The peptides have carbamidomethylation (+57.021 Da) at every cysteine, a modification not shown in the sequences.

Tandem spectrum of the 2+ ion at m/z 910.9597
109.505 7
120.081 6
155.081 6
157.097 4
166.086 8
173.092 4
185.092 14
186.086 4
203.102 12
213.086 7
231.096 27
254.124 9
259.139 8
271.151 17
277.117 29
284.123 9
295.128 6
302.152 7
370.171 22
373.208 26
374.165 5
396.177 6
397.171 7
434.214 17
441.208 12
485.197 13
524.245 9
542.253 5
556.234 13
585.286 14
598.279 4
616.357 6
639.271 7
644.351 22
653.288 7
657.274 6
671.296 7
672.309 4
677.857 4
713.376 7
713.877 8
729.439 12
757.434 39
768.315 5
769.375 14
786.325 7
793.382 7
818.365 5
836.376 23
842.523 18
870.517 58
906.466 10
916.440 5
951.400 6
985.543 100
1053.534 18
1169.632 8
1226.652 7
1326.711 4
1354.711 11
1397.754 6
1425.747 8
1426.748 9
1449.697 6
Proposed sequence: NRYPLIIDPSGQATEF, 99%
Mods: none
Calculated mass: 1819.9105 Da
Cleavages seen: 12 of 15
Protein match: Cytoplasmic dynein 1 heavy chain 1 (DYNC1H1, Q14204)
Neutral mass: 1819.905 Da
Assignments: y1 166.086 | y2 295.128 | y3 396.177 | y8 836.376 | y9 951.400 | b2 271.151 | b3 434.214 | b5 644.351 | b6 757.434 | b7 870.517 | b8 985.543 | b10 1169.632 | b11 1226.652 | b12 1354.711 | b12++ 677.857 | b13 1425.747 | b13++ 713.376 | y2-H2O 277.117 | y8-H2O 818.365 | b2-NH3 254.124 | a5 616.357 | a6 729.439 | a7 842.523 | a12 1326.711 | a13 1397.754 | internal-AT-H2O 155.081 | internal-PS-CO 157.097 | internal-AT 173.092 | internal-PS 185.092 | internal-GQ 186.086 | internal-TE-CO 203.102 | internal-DP 213.086 | internal-TE 231.096 | internal-PSGQ 370.171 | internal-PSGQA 441.208 | internal-PSGQAT 542.253 | Imm-F 120.081 | b13++ isotope 713.877 | b13 isotope 1426.748

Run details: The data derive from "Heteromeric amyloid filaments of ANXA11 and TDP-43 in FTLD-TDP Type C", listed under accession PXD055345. The sample derives from Homo sapiens. The sample: material: prefrontal cortex, sarkosyl-insoluble filament extract; clinical group: FTLD-TDP type C; extract: sarkosyl-insoluble, chymotrypsin digest; fraction: 4. The digesting enzyme was chymotrypsin. Acquisition details: instrument Q Exactive Plus, fragmentation HCD.